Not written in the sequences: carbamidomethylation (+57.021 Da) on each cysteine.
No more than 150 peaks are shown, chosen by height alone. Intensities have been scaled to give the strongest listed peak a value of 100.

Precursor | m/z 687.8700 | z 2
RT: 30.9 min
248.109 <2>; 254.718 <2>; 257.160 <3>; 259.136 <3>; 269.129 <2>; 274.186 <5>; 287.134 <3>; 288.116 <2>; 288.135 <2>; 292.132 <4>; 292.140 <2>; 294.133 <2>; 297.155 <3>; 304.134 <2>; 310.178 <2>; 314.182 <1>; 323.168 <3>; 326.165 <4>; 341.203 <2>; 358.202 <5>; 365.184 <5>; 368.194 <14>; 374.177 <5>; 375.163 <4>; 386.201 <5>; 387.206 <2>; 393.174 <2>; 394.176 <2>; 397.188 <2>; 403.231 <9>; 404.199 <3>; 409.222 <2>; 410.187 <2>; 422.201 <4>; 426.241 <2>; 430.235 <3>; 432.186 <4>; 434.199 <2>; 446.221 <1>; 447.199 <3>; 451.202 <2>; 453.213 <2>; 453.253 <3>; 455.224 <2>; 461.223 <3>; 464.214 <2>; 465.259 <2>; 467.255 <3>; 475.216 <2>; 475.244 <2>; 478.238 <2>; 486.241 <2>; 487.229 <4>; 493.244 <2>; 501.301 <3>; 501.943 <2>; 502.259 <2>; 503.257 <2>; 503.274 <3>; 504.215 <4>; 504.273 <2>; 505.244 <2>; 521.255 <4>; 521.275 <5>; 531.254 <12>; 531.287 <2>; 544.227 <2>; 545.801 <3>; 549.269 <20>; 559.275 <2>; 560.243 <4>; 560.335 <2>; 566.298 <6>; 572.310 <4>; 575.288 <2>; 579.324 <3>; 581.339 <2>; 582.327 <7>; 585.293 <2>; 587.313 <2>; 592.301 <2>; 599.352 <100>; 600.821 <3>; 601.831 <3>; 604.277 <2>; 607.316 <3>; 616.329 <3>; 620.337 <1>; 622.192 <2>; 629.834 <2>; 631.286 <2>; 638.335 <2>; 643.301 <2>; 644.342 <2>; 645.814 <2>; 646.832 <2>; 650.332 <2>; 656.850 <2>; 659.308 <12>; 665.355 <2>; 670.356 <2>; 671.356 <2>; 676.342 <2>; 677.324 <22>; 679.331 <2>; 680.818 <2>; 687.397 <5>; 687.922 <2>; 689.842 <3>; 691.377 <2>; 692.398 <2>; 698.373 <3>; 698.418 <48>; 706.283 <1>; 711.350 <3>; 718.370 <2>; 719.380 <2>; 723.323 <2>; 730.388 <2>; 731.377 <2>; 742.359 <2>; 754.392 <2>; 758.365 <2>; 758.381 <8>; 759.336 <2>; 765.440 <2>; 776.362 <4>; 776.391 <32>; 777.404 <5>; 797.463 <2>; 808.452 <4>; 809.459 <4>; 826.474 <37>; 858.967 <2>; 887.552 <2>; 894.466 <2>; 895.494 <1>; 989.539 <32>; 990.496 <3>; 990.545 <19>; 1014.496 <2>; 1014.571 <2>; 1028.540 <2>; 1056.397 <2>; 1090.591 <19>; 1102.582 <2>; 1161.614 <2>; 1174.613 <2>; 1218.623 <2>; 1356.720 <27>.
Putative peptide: VGGATYQVPVEVR
Probability correct: 99%
Chemical formula: C61H99N17O19; Share of listed intensity explained: 60%; Bonds covered: 10 of 12; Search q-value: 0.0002; Organism: Caulobacter vibrioides; Neutral mass: 1373.725 Da; Order not shown by the fragments: P9-V10, V12-R13
Interpreted peaks: y(2)-NH3 (257.160), y(2) (274.186), internal GGAT (287.134), y(6)-NH3(2+) (341.203), b(5)-H2O (368.194), internal TYQ-H2O (375.163), b(5) (386.201), b(5) isotope (387.206), internal TYQ (393.174), y(3) (403.231), internal ATYQ (464.214), a(6) (521.275), b(6)-H2O (531.254), y(9)(2+) (545.801), b(6) (549.269), y(10)-H2O(2+) (572.310), y(5)-H2O (581.339), y(5)-NH3 (582.327), y(5) (599.352), y(11)-H2O(2+) (600.821), y(12)-NH3(2+) (629.834), y(12)(2+) (638.335), b(7)-H2O (659.308), b(7) (677.324), y(6) (698.418), b(8)-H2O (758.381), b(8) (776.391), y(7)-H2O (808.452), y(7)-NH3 (809.459), y(7) (826.474), y(8) (989.539), y(8) isotope (990.545), y(9) (1090.591), y(10) (1161.614), y(11) (1218.623)

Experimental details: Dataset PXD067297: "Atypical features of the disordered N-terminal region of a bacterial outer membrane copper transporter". Sample source (organism): Caulobacter vibrioides NA1000. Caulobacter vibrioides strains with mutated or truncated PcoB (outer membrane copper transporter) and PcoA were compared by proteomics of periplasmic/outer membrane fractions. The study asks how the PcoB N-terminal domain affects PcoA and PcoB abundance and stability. Peptides were produced with trypsin as the protease. Instrument | timsTOF Pro.